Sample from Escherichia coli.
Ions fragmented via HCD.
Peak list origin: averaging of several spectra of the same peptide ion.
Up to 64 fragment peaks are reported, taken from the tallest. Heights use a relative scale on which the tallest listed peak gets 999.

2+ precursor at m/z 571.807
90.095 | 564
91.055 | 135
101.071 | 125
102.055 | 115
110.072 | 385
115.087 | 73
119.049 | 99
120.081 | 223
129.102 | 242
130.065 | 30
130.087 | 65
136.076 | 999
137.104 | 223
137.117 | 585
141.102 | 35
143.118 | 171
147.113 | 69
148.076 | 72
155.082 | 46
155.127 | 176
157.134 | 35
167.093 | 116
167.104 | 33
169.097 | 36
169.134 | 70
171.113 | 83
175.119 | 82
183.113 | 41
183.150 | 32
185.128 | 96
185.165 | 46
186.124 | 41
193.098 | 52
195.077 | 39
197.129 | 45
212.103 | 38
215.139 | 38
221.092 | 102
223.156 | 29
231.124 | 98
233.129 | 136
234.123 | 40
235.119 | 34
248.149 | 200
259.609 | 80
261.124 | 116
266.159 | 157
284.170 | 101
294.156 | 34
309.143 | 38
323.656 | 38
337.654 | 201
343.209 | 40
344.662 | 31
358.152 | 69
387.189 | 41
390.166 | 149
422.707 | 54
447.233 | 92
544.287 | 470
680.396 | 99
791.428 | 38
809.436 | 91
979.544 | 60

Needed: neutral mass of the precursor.
(m/z − 1.00728) × 2 = 1141.599 Da.

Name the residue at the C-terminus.
Lysine, K.

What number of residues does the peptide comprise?
9 residues in total.

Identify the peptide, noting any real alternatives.
YGIEK(+8)PYEK(+8) [0.99]

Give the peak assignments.
102.055	immonium E
136.076	immonium Y
137.117	y1-H2O
155.127	y1
193.098	a2
221.092	b2
266.159	y2-H2O
284.170	y2
390.166	int(PYE)
447.233	y3
544.287	y4
680.396	y5
791.428	y6-H2O
809.436	y6
979.544	y8

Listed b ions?
b2.

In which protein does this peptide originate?
Adenylosuccinate lyase (purB, P0AB89), residues 396 to 404.

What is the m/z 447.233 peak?
The ion observed at m/z 447.233 is y3. It represents the last 3 residues (YEK), charge 1+.